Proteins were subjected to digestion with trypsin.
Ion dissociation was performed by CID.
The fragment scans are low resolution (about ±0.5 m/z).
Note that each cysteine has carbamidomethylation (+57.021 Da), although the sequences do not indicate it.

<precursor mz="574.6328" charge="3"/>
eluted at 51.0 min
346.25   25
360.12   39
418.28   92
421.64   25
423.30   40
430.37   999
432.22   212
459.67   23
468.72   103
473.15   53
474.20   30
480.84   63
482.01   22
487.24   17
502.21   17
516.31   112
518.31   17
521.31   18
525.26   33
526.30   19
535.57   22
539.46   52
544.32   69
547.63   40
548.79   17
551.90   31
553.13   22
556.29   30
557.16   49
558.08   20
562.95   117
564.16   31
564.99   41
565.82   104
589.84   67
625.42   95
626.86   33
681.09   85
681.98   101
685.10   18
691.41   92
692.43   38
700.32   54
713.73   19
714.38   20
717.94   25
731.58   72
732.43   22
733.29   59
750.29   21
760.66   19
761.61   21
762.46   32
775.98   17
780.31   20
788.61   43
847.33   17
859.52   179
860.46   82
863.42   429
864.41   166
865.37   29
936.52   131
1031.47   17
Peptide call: IRDEEGYPAFAIVNK
Confidence: toss-up, 50%
Runners-up: IRDEEGYPAFALVNK, toss-up, 50%
Measured neutral mass: 1720.877 Da
Peak assignments for the leading candidate:
- y6++, 346.25
- y8++, 430.37
- b7++, 432.22
- b8++, 480.84
- b9++, 516.31
- y5, 544.32
- b10++, 589.84
- b11++, 625.42
- b12++, 681.98
- y6, 691.41
- y6 13C, 692.43
- b6, 700.32
- y7, 762.46
- y8, 859.52
- y8 13C, 860.46
- b7, 863.42
- b7 13C, 864.41
- b9, 1031.47